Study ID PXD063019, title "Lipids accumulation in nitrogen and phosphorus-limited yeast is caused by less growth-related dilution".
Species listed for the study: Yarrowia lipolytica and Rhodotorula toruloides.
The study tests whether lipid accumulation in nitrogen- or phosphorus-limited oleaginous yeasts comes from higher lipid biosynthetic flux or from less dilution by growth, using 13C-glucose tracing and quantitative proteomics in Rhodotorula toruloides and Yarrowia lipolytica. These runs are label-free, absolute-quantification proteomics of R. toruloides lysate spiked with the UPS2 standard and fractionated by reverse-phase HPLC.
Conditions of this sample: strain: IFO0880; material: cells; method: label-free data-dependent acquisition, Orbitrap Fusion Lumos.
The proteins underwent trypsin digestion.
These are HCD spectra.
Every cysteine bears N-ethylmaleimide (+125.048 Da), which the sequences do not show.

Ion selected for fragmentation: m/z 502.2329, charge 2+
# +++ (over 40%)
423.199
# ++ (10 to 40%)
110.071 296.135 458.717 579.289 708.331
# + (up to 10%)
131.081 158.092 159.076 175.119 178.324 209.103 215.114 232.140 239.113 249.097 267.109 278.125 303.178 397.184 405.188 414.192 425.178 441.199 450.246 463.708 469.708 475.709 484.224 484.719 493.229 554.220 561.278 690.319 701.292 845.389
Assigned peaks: y1 = 175.119; y2 = 232.140; y3 = 303.178; y4 = 450.246; y5 = 579.289; y6 = 708.331; y7 = 845.389; y7(2+) = 423.199; y8(2+) = 458.717; b2 = 159.076; b3 = 296.135; b4 = 425.178; b5 = 554.220; b6 = 701.292; y1-17 = 158.092; y2-17 = 215.114; y5-18 = 561.278; y6-18 = 690.319; y7-18(2+) = 414.192; b3-18 = 278.125; a2 = 131.081; a4 = 397.184; prec-18(2+) = 493.229; int(AH) = 209.103; int(HE-28) = 239.113; int(HE-18) = 249.097; int(HE) = 267.109; Imm-H = 110.071
Peptide: SAHEEFAGR [near certain, 99%]
Modified residues: none
Formula: C42H62N14O15
Matched intensity: 94%
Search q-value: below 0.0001
Measured neutral mass: 1002.451 Da
Termini: one end was not made by the enzyme